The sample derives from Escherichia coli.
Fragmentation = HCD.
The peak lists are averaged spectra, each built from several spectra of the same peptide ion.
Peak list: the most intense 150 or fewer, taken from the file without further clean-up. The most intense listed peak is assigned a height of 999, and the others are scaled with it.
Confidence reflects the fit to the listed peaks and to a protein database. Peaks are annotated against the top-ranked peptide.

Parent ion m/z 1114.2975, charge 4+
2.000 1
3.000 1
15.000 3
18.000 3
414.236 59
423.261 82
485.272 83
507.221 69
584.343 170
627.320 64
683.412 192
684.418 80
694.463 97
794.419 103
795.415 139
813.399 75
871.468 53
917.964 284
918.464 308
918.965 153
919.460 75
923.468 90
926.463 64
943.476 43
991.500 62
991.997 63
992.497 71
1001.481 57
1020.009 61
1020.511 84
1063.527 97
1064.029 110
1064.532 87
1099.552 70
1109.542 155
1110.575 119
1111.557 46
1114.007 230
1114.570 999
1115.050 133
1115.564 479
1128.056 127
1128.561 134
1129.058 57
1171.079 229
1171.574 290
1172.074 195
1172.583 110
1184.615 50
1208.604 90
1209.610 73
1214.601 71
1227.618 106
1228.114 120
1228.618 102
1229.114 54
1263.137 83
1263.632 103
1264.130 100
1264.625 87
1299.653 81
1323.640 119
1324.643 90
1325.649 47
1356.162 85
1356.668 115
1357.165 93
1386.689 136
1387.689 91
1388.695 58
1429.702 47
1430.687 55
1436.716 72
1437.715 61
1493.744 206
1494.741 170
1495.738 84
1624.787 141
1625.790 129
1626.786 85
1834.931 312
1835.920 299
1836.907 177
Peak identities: 423.26 -> y3+ +YLK, 794.42 -> y6+ +HAY, 923.47 -> y7+ +E, 1109.54 -> y8+ +W, 1208.60 -> y9+ +V, 1323.64 -> y10+ +D, 1436.72 -> y11+ +L, 1493.74 -> y12+ +G, 1624.79 -> y13+ +M, 1834.93 -> y15+ +PI, 917.96 -> y15++, 991.50 -> y16++ +F, 1020.01 -> y17++ +G, 1063.53 -> y18++ +S, 1171.08 -> y21++ +SGA, 1227.62 -> y22++ +I, 1263.14 -> y23++ +A, 1356.16 -> y25++ +GE, 414.24 -> b4+, 485.27 -> b5+ +A, 584.34 -> b6+ +V, 683.41 -> b7+ +V, 1184.62 -> b12+, 1299.65 -> b13+ +D, 1386.69 -> b14+ +S, 627.32 -> internal PIMGLD, 684.42 -> b7+ isotope, 918.46 -> y15++ isotope, 918.97 -> y15++ 2nd isotope, 919.46 -> y15++ 3rd isotope, 992.00 -> y16++ isotope, 992.50 -> y16++ 2nd isotope, 1020.51 -> y17++ isotope, 1064.03 -> y18++ isotope, 1064.53 -> y18++ 2nd isotope, 1171.57 -> y21++ isotope, 1172.07 -> y21++ 2nd isotope, 1172.58 -> y21++ 3rd isotope, 1209.61 -> y9+ isotope, 1228.11 -> y22++ isotope, 1228.62 -> y22++ 2nd isotope, 1229.11 -> y22++ 3rd isotope, 1263.63 -> y23++ isotope, 1264.13 -> y23++ 2nd isotope, 1264.63 -> y23++ 3rd isotope, 1324.64 -> y10+ isotope, 1325.65 -> y10+ 2nd isotope, 1356.67 -> y25++ isotope, 1357.17 -> y25++ 2nd isotope, 1387.69 -> b14+ isotope, 1388.70 -> b14+ 2nd isotope, 1437.72 -> y11+ isotope, 1494.74 -> y12+ isotope, 1495.74 -> y12+ 2nd isotope, 1625.79 -> y13+ isotope, 1626.79 -> y13+ 2nd isotope, 1835.92 -> y15+ isotope, 1836.91 -> y15+ 2nd isotope
Suggested sequence: GDKLAVVSTANQDSPLM[+15.9949]GEAISGASGFPIMGLDVWEHAYYLK
Certainty: 99%
Modified residues: oxidation on M17 | Elemental formula: C199H305N49O63S2 | Calculated monoisotopic mass: 4453.1610 Da | Share of listed intensity explained: 69% | Bond coverage: 24 of 41 | Source protein: Superoxide dismutase [Mn] (sodA, P00448) | Residues: 136-177 | Protein's organism: Escherichia coli | Order not fixed by the main ion series: G1-L4, S8-Q12, P15-M17, G18-E19, S22-A24, P28-I29, H37-Y39, Y40-K42